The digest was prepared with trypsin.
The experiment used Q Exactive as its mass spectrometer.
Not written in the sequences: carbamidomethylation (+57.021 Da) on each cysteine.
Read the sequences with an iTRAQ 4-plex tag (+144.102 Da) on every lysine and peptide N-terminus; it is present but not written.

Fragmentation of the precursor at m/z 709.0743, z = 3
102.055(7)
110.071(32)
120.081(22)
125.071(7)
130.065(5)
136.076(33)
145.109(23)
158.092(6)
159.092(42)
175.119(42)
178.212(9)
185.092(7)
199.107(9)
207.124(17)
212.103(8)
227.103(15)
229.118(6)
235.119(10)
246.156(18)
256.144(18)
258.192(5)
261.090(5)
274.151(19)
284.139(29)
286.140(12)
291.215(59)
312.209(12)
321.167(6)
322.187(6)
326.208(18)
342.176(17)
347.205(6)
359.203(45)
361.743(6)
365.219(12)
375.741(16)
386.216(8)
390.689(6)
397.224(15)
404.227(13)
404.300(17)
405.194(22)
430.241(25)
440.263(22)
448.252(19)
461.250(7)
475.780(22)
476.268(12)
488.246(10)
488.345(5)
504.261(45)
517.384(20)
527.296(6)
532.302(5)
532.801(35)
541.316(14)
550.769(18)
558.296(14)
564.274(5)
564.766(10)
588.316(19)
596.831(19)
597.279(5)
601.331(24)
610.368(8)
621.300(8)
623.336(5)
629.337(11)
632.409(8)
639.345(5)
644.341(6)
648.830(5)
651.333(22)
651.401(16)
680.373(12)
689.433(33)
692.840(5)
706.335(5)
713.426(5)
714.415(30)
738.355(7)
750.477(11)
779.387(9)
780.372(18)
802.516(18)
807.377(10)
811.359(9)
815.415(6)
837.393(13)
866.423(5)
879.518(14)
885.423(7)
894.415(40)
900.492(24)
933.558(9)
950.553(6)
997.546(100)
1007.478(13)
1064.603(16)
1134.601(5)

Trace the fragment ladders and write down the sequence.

With a charge of 3+, the precursor at m/z 709.0743 amounts to 2124.201 Da as a neutral molecule.

y ions, from the C-terminus, starting at water plus a proton (19.018):
y1 291.215: +272.197 = K(+144.10)
y2 404.300: +113.085 = L/I
y3 517.384: +113.084 = L/I
y4 632.409: +115.025 = D
y5 689.433: +57.024 = G
y6 802.516: +113.083 = L/I
y7 933.558: +131.042 = M
The last y ion falls 1191.65 short of MH+, which corresponds to an unread stretch

b ions read from the N-terminal end; the starting point is a proton (1.007):
b2 488.345: +487.338 = maybe A + K(+144.10), after taking off the terminal +144.10; order not shown
b3 651.401: +163.056 = Y
b4 750.477: +99.076 = V
b5 879.518: +129.041 = E
b6 950.553: +71.035 = A
b7 1064.603: +114.050 = N

Across the two ladders, b 1064.603 to the complement of y 933.558: 128.05 = Q

What the steps support is <487.338>YVEANQMLGDLLK; they leave the rest open. Leu and Ile weigh the same, so both are written L.

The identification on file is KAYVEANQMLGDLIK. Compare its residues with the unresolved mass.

487.338 Da is (itraq4)-K(itraq4)A, whose residues add up to 487.336.
Its calculated mass is 2124.198 Da, and the precursor gives 2124.201.

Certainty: 0.99
Peak labels:
* 102.055 = E immonium
* 136.076 = Y immonium
* 145.109 = intact tag
* 286.140 = LGD internal
* 291.215 = y(1)
* 326.208 = b(3)²⁺
* 375.741 = b(4)²⁺
* 404.300 = y(2)
* 440.263 = b(5)²⁺
* 475.780 = b(6)²⁺
* 488.345 = b(2)
* 517.384 = y(3)
* 532.801 = b(7)²⁺
* 588.316 = b(8)-NH3²⁺
* 596.831 = b(8)²⁺
* 632.409 = y(4)
* 651.401 = b(3)
* 689.433 = y(5)
* 750.477 = b(4)
* 802.516 = y(6)
* 879.518 = b(5)
* 933.558 = y(7)
* 950.553 = b(6)
* 1064.603 = b(7)